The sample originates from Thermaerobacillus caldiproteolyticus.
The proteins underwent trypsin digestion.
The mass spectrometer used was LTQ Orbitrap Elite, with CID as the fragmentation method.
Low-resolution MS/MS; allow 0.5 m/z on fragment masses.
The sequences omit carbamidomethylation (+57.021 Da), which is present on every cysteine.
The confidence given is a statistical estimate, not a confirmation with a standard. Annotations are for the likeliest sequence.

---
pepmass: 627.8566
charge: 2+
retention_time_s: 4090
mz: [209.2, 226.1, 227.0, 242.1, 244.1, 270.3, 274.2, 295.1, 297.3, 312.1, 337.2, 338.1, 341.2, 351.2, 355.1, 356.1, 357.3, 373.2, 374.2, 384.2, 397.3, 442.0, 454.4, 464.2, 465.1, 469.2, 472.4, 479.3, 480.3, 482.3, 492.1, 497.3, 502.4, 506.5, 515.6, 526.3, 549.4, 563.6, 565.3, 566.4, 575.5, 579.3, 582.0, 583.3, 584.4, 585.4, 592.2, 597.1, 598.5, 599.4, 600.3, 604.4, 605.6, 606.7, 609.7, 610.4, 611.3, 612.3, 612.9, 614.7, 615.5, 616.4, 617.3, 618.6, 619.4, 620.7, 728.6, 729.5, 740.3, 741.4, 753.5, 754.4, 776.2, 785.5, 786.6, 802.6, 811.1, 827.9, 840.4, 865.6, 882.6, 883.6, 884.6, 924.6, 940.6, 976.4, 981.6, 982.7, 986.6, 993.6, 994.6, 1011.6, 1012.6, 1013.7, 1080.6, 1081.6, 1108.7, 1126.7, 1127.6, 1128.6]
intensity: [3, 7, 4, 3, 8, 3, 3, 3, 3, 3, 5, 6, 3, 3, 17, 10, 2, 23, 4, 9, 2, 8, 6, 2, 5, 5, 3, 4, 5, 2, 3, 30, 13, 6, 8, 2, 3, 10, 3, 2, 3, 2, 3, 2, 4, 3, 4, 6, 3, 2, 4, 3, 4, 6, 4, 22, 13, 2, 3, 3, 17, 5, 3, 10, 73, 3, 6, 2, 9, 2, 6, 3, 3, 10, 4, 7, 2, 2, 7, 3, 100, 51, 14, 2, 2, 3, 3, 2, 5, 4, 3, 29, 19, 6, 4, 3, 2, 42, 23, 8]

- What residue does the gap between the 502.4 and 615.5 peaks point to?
  The interval measures 113.1 and matches leucine or isoleucine (L/I), residue mass 113.1.

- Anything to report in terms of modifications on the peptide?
  No, nothing to report.

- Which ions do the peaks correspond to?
  274.2 is y2 +VR, 502.4 is y4 +EV, 615.5 is y5 +L, 728.6 is y6 +L, 785.5 is y7 +G, 882.6 is y8 +P, 1011.6 is y9 +E, 1126.7 is y10 +D, 244.1 is b2 +KD, 373.2 is b3 +E, 753.5 is b7, 981.6 is b9 +EV, 1080.6 is b10 +V, 993.6 is y9-H2O, 1108.7 is y10-H2O, 226.1 is b2-H2O, 355.1 is b3-H2O, 374.2 is b3 iso1, 616.4 is y5 iso1, 729.5 is y6 iso1, 754.4 is b7 iso1, 786.6 is y7 iso1, 883.6 is y8 iso1, 982.7 is b9 iso1, 1012.6 is y9 iso1, 1081.6 is b10 iso1, 1127.6 is y10 iso1

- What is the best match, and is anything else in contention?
  KDEPGLLEVVR 0.99